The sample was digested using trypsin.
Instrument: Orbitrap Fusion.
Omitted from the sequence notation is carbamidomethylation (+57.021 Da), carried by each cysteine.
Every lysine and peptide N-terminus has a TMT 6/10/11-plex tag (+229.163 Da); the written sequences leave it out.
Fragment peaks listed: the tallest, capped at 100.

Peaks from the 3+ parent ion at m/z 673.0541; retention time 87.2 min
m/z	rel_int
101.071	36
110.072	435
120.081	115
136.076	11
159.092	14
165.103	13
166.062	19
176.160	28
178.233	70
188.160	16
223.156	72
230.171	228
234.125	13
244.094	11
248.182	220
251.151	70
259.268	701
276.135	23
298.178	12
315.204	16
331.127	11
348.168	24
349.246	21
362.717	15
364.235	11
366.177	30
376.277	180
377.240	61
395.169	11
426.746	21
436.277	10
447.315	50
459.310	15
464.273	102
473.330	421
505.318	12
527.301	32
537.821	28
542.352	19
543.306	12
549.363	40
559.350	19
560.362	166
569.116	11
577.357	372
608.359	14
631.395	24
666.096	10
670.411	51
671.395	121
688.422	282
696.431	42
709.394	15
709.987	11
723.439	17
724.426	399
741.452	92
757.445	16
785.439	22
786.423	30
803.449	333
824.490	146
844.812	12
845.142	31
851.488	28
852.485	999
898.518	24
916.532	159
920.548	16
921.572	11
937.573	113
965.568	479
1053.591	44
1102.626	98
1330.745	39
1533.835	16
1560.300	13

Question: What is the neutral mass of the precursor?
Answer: In daltons, 2016.140, from (m/z − 1.00728) × 3.

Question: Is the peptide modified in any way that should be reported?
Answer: None to report.

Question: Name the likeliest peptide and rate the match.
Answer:
  FSLFQIHLNQSPK (0.90)

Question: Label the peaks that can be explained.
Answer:
852.485  b5
965.568  b6
110.072  immonium H
473.330  y2
724.426  b4
577.357  b3
688.422  y4
230.171  whole tag
376.277  y1
560.362  y3
824.490  a5
671.395  y4-17
120.081  immonium F
937.573  a6
464.273  b2
1102.626  b7
223.156  internal-IH-28
251.151  internal-IH
377.240  b1
670.411  y4-18
696.431  a4
549.363  a3
101.071  immonium Q
898.518  y6-17
276.135  internal-FQ
785.439  y5-17
349.246  a1
542.352  y3-18
559.350  b3-18
608.359  b8^2
543.306  b7-17^2
364.235  internal-IHL
436.277  a2

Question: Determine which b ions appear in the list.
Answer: b1, b2, b3, b4, b5, b6, b7 and b8.